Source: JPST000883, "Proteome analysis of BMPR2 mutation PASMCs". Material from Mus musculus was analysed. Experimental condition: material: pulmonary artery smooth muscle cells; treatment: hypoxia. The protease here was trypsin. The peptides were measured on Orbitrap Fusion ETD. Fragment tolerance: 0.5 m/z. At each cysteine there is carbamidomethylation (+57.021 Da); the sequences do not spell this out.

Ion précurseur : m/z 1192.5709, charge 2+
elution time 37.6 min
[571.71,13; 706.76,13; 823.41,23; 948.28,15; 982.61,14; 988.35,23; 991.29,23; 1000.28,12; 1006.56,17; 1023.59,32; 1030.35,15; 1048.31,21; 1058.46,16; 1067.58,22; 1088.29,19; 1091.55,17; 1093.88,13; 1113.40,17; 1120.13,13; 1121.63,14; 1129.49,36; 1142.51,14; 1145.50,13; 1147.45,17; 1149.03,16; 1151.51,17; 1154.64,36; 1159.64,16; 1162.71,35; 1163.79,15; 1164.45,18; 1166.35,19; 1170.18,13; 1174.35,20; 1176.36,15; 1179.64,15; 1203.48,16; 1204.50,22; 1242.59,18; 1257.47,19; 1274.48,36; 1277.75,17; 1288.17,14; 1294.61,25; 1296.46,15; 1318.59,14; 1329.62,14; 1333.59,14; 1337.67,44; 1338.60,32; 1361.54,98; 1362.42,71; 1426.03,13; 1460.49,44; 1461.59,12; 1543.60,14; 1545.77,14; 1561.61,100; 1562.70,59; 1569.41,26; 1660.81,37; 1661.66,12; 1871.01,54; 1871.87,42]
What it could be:
#1 ALSNQPIVTVSADDQDDTANGPR, strong, 90%
Explained intensity: 48%; Bond coverage: 9 of 22; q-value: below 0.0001; Organism: Mus musculus; Observed mass: 2383.127 Da; Order not fixed by the main ion series: A1-N4, P6-I7, D14-R23
Ion assignments:
ion	m/z
y10	1088.29
y11	1203.48
y12	1274.48
y13	1361.54
y14	1460.49
y15	1561.61
y16	1660.81
y18	1871.01
y19^2	1000.28
b8	823.41
b10	1023.59
b13	1296.46
y12-NH3	1257.47
y15-H2O	1543.60
b10-NH3	1006.56
b12-NH3	1164.45
y13 iso1	1362.42
y14 iso1	1461.59
y15 iso1	1562.70
y16 iso1	1661.66
y18 iso1	1871.87